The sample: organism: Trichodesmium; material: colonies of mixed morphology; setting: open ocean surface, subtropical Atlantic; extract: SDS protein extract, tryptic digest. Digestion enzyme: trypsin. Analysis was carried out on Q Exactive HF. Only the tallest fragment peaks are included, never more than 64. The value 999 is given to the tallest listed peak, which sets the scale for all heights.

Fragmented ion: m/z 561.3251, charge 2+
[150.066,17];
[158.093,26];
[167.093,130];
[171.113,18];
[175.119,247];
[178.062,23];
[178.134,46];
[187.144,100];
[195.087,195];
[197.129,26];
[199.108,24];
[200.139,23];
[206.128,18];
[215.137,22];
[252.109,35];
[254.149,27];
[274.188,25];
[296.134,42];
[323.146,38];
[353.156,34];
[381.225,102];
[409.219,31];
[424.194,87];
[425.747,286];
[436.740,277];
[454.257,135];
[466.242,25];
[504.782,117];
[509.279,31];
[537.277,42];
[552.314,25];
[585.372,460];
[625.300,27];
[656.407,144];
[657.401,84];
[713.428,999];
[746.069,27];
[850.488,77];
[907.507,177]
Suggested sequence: no peptide assigned
Neutral mass: 1120.636 Da